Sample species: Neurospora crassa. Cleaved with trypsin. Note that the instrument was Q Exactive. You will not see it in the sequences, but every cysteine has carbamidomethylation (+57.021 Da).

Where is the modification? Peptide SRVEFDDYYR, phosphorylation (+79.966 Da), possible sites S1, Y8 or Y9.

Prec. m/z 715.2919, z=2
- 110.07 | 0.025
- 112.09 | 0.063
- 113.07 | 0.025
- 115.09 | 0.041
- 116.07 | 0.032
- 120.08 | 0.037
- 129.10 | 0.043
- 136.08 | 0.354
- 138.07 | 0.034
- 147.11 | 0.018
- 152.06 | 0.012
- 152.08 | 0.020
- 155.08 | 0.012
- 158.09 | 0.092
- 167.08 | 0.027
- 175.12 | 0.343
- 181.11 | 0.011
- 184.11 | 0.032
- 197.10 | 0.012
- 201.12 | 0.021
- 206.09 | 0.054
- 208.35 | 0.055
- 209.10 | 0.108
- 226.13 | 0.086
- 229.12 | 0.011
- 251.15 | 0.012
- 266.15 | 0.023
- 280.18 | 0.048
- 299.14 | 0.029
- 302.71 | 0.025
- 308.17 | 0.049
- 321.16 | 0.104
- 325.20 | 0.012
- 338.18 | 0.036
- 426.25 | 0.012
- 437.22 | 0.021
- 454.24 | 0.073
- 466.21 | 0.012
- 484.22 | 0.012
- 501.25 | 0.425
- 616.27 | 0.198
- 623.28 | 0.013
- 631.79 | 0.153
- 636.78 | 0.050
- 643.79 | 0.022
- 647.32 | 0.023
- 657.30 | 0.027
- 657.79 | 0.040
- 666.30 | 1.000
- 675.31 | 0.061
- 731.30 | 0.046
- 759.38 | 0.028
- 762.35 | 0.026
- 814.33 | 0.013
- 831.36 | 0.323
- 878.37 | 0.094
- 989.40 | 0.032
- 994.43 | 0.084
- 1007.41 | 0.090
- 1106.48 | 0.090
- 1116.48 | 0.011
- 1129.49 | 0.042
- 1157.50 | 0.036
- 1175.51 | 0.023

The modification is assigned to S1: S(ph)RVEFDDYYR. There is a fit between y3 at 501.25, y4 at 616.27 and y9²⁺ at 631.79 and S1, and none between y3 at 501.25, y4 at 616.27 and y9²⁺ at 631.79 and Y8. Compatible with y3 at 501.25, y4 at 616.27 and y9²⁺ at 631.79: S1. Not compatible: Y9.

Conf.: near certain, 99%
Ions assigned:
666.30: p-H3PO4²⁺
501.25: y3
136.08: immonium Y
175.12: y1
831.36: b7-H3PO4
616.27: y4
631.79: y9²⁺
321.16: y2-NH3
878.37: y6
158.09: y1-NH3
1007.41: y7
1106.48: y8
226.13: b2-H3PO4
994.43: b8-H3PO4
454.24: b4-H3PO4
112.09: immonium R-NH3
731.30: y5
120.08: immonium F
338.18: y2
1157.50: b9-H3PO4
989.40: y7-H2O
201.12: internal-VE-CO
623.28: y9-NH3²⁺
325.20: b3-H3PO4
484.22: y3-NH3
229.12: internal-VE